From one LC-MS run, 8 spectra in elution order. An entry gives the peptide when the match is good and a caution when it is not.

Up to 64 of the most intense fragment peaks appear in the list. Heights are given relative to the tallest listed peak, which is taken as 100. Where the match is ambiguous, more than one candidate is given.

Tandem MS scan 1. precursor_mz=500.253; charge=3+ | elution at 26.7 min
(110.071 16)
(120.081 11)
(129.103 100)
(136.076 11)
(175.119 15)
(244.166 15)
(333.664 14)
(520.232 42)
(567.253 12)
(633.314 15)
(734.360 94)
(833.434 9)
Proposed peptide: KYEETSKISEER [90%]; or VKEGDHVTIGQC[+57.0215]R [5%]
Another sequence also explains some of the peaks.
Formula: C63H103N17O25; Measured neutral mass: 1497.737 Da; Order not fixed by the main ion series: K1-K7, S9-E11
Peak annotations, assuming the first:
520.232	y4
633.314	y5
175.119	y1
136.076	Y immonium

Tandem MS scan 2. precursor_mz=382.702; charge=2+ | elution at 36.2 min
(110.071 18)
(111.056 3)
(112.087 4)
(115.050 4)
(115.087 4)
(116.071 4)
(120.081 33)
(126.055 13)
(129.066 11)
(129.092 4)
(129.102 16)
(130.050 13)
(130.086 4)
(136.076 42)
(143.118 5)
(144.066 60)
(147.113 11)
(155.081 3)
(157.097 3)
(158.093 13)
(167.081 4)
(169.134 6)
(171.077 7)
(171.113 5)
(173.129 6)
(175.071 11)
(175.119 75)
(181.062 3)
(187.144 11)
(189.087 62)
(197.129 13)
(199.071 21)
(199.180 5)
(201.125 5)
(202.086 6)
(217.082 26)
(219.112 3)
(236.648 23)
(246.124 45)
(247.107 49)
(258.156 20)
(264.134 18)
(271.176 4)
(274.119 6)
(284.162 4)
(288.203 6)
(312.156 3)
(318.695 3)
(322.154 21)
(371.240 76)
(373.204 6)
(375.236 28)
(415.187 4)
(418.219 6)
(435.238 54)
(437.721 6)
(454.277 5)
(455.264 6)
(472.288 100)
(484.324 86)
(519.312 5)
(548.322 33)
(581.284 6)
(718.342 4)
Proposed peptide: unknown
Measured neutral mass: 763.389 Da

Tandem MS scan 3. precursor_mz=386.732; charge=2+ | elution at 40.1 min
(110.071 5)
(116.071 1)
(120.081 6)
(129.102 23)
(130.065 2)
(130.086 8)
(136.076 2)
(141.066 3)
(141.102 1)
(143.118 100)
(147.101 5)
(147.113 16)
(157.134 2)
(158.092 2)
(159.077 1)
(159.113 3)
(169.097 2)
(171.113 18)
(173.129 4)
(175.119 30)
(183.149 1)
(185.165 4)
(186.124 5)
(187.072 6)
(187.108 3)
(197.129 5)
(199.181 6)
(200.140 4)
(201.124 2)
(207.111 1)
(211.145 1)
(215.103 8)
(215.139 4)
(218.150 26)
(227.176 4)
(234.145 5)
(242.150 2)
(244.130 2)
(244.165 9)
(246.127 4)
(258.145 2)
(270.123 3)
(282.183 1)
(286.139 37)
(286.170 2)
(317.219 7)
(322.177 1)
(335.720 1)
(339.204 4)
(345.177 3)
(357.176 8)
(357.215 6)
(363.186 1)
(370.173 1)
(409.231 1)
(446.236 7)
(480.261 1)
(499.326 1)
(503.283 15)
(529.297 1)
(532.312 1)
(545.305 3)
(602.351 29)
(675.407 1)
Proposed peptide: GIVDAVAK [80%]
Measured neutral mass: 771.449 Da
Peak annotations:
143.118	a2
286.139	internal-VDA
602.351	y6
218.150	y2
129.102	y1-18
171.113	b2
147.113	y1
503.283	y5
215.103	internal-VD
130.086	y1-17
357.176	internal-DAVA
317.219	y3
187.072	internal-DA
200.140	y2-18
187.108	internal-VD-28
201.124	y2-17
242.150	internal-AVA
159.077	internal-DA-28

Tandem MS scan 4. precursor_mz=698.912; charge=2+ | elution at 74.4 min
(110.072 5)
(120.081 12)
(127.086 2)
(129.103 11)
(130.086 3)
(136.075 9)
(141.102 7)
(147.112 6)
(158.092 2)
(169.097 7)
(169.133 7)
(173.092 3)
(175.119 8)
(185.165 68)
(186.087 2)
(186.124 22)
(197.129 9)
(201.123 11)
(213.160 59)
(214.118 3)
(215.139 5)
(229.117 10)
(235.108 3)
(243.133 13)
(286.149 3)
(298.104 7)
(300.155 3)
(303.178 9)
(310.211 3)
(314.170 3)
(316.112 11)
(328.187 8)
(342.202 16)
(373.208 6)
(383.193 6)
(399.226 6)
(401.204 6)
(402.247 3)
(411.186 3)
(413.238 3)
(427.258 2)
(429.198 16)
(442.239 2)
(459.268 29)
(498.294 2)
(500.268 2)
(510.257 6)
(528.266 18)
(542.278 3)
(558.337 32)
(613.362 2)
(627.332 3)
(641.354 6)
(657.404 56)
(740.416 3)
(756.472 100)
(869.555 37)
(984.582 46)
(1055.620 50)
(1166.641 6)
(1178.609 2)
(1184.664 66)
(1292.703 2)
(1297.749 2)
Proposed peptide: VLEADIVVVGVGAR [90%]
Formula: C62H109N17O19; Measured neutral mass: 1395.809 Da; Order not fixed by the main ion series: G12-A13
Peak annotations:
756.472	y8
185.165	a2
1184.664	y12
213.160	b2
657.404	y7
1055.620	y11
984.582	y10
869.555	y9
558.337	y6
459.268	y5
528.266	b5
342.202	b3
429.198	internal-LEAD
243.133	internal-LE
201.123	internal-DI-28
316.112	internal-EAD
229.117	internal-DI
303.178	y3
175.119	y1
328.187	internal-DIV
298.104	internal-EAD-18
510.257	b5-18
641.354	b6
399.226	internal-ADIV
215.139	internal-LE-28
402.247	y4
300.155	internal-ADI
413.238	b4
214.118	internal-GVG
740.416	b7
286.149	y3-17
314.170	internal-LEA
427.258	internal-DIVV
442.239	y5-17
1297.749	y13
500.268	a5
158.092	y1-17

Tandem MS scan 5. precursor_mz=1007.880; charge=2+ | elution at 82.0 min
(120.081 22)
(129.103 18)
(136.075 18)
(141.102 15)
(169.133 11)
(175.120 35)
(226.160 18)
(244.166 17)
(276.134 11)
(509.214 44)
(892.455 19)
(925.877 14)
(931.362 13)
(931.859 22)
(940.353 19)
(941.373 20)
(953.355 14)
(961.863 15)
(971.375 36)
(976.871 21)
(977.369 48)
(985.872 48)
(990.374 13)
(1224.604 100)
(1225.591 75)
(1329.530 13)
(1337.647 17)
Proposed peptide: no peptide assigned
Measured neutral mass: 2013.745 Da

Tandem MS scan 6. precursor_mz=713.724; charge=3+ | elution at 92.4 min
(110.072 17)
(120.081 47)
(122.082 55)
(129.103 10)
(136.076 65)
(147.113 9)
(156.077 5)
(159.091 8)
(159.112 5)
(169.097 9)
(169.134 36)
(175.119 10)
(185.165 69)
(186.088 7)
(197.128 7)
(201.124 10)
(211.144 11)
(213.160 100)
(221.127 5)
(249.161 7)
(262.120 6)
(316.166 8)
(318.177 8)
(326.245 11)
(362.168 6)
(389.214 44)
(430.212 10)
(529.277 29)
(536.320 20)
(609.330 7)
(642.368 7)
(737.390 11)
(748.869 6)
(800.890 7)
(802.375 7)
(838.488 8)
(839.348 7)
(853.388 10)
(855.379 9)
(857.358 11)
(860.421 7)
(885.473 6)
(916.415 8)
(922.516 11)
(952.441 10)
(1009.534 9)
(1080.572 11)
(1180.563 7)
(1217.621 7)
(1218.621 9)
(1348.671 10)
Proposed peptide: unidentified
Measured neutral mass: 2138.150 Da

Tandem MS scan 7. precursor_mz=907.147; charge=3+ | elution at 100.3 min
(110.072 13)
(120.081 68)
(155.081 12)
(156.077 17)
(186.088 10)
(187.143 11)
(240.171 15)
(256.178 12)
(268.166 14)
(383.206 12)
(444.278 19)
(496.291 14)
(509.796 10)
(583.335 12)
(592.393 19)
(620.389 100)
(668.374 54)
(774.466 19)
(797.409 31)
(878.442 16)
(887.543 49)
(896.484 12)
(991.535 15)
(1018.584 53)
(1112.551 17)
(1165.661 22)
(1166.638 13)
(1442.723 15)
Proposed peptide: unassigned
Measured neutral mass: 2718.419 Da

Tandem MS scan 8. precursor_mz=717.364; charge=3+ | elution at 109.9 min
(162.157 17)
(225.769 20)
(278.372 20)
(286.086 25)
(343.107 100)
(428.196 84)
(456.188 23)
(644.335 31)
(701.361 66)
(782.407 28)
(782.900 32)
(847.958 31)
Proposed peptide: RLC[+57.0215]GVSVIRSGESM[+15.9949]ENALR [40%]
Measured neutral mass: 2149.070 Da
Peak annotations:
701.361	b13^2+
782.900	y14^2+

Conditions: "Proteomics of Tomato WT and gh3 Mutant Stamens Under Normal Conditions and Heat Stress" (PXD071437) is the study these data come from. Sample organism: Solanum lycopersicum. Recorded for this sample: strain: Micro-Tom; material: stamens from 10 mm floral buds. The enzyme used for digestion was trypsin. Source instrument: Q Exactive.